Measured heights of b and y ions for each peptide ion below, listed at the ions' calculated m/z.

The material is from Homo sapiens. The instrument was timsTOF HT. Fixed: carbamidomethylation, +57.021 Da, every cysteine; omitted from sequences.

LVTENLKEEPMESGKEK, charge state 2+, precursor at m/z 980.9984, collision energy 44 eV
1. 548.304: 999 y(5)
2. 557.293: 798 b(5)
3. 905.440: 495 y(8)
4. 1163.525: 312 y(10)
5. 1291.620: 843 y(11)

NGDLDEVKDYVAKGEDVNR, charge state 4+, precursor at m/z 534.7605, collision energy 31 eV
1. 289.162: 539 y(2)
2. 409.212: 519 y(7)^2
3. 494.265: 626 y(9)^2
4. 632.300: 486 y(5)
5. 633.310: 999 y(11)^2
6. 689.321: 246 y(6)
7. 811.413: 773 y(14)^2
8. 817.389: 440 b(15)^2
9. 817.416: 246 y(7)

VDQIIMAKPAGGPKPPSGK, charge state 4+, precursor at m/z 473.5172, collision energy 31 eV
1. 291.166: 910 y(3)
2. 343.161: 256 b(3)
3. 355.713: 743 y(7)^2
4. 388.219: 981 y(4)
5. 485.272: 999 y(5)
6. 496.780: 630 y(11)^2
7. 560.827: 375 y(12)^2
8. 569.329: 297 b(5)
9. 613.367: 369 y(6)
10. 661.866: 844 y(14)^2
11. 710.420: 422 y(7)
12. 718.408: 963 y(15)^2
13. 767.441: 583 y(8)
14. 824.462: 321 y(9)
15. 895.500: 244 y(10)
16. 992.552: 321 y(11)
17. 1120.647: 410 y(12)

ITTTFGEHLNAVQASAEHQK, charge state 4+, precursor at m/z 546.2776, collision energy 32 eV
1. 412.230: 567 y(3)
2. 541.273: 999 y(4)
3. 612.310: 263 y(5)
4. 699.342: 472 y(6)
5. 716.868: 216 y(13)^2
6. 770.379: 486 y(7)
7. 887.426: 338 b(8)
8. 898.438: 459 y(8)
9. 1068.543: 250 y(10)

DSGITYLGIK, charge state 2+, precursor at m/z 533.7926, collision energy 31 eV
1. 430.302: 530 y(4)
2. 593.366: 999 y(5)
3. 637.283: 504 b(6)
4. 694.413: 583 y(6)
5. 807.497: 575 y(7)
6. 864.519: 521 y(8)

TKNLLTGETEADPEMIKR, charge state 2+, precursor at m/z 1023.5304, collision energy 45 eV
1. 344.193: 703 b(3)
2. 773.434: 622 y(6)
3. 959.498: 255 y(8)
4. 1088.541: 999 y(9)
5. 1476.700: 918 y(13)

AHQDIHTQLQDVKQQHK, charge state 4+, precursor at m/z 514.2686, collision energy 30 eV
1. 384.230: 871 y(6)^2
2. 412.230: 468 y(3)
3. 452.189: 263 b(4)
4. 505.773: 723 y(8)^2
5. 540.289: 999 y(4)
6. 562.315: 698 y(9)^2
7. 644.307: 871 b(11)^2
8. 668.384: 282 y(5)
9. 676.868: 448 y(11)^2
10. 803.379: 301 b(7)
11. 882.479: 327 y(7)

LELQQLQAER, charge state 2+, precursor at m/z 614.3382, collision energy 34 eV
1. 243.134: 999 b(2)
2. 356.218: 245 b(3)
3. 375.199: 402 y(3)
4. 503.257: 390 y(4)
5. 616.341: 427 y(5)
6. 744.400: 804 y(6)
7. 872.458: 578 y(7)
8. 985.543: 207 y(8)

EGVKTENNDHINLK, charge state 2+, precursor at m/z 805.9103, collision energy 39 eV
1. 414.235: 763 b(4)
2. 515.282: 552 b(5)
3. 624.383: 682 y(5)
4. 739.410: 349 y(6)
5. 758.368: 999 b(7)
6. 967.496: 779 y(8)
7. 987.438: 341 b(9)
8. 1096.538: 495 y(9)

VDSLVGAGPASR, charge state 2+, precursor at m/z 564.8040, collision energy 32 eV
1. 215.103: 930 b(2)
2. 302.135: 395 b(3)
3. 415.219: 479 b(4)
4. 487.262: 215 y(5)
5. 514.287: 278 b(5)
6. 558.299: 583 y(6)
7. 571.309: 264 b(6)
8. 615.321: 756 y(7)
9. 642.346: 506 b(7)
10. 699.367: 486 b(8)
11. 714.389: 999 y(8)
12. 827.473: 250 y(9)
13. 914.505: 243 y(10)
14. 1029.532: 201 y(11)

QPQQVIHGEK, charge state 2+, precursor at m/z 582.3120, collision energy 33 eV
1. 276.155: 999 y(2)
2. 333.177: 792 y(3)
3. 470.236: 774 y(4)
4. 583.320: 351 y(5)
5. 682.388: 486 y(6)
6. 810.447: 315 y(7)
7. 938.505: 270 y(8)

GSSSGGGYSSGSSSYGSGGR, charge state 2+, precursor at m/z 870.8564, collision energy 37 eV
1. 376.146: 999 b(5)
2. 433.168: 425 b(6)
3. 433.215: 470 y(5)
4. 740.285: 418 b(9)
5. 770.343: 783 y(8)
6. 827.317: 574 b(10)
7. 857.375: 209 y(9)
8. 884.338: 604 b(11)
9. 914.396: 716 y(10)
10. 1088.460: 216 y(12)
11. 1365.519: 320 b(16)
12. 1365.567: 276 y(15)

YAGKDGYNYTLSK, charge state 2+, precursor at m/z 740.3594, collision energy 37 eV
1. 347.229: 626 y(3)
2. 448.277: 394 y(4)
3. 535.251: 218 b(5)
4. 592.273: 999 b(6)
5. 611.340: 471 y(5)
6. 755.336: 492 b(7)
7. 869.379: 310 b(8)
8. 888.446: 570 y(7)
9. 945.468: 514 y(8)
10. 1060.495: 274 y(9)
11. 1133.490: 253 b(10)
12. 1246.574: 197 b(11)

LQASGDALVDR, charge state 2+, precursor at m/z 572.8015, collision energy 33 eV
1. 242.150: 856 b(2)
2. 313.187: 340 b(3)
3. 389.214: 792 y(3)
4. 502.298: 468 y(4)
5. 572.267: 413 b(6)
6. 573.336: 187 y(5)
7. 688.362: 285 y(6)
8. 745.384: 369 y(7)
9. 832.416: 999 y(8)
10. 903.453: 605 y(9)
11. 1031.512: 226 y(10)